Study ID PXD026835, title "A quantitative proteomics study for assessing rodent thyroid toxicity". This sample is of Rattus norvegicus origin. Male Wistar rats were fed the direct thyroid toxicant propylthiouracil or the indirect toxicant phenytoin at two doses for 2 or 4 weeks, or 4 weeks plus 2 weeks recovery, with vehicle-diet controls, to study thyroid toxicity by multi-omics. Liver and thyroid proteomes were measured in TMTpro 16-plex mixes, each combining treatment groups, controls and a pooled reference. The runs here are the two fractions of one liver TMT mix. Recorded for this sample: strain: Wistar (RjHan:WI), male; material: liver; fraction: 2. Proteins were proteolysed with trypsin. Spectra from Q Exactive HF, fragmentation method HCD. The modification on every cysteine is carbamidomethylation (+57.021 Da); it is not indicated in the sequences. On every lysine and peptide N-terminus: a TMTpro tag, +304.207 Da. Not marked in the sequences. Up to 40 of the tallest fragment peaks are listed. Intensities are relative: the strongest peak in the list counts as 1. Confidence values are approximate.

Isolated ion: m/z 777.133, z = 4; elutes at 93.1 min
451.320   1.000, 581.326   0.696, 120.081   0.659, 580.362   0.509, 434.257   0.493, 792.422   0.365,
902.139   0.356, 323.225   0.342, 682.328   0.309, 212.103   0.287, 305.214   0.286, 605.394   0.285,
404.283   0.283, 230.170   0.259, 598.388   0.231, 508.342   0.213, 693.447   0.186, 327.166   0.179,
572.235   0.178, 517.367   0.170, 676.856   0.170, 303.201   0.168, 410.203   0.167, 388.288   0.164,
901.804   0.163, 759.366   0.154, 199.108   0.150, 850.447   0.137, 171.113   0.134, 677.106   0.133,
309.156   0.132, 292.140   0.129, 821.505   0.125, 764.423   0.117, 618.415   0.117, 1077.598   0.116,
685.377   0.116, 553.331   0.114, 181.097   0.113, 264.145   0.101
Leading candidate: EFPNPEM(+15.99)FDPGHFLDENGNFK
Match confidence: probable
Chemical formula: C129[13C]14H203N29[15N]4O42S; Calculated mass: 3104.4835 Da; Explained intensity: 42%; Bond coverage: 5 of 20; Neutral mass: 3104.503 Da
Fragment assignments:
- 451.320: y1
- 581.326: b2
- 120.081: immonium F
- 434.257: b1
- 792.422: b4
- 305.214: tag ion
- 598.388: y2
- 309.156: PNP internal
- 292.140: PGH internal
- 764.423: a4
- 553.331: a2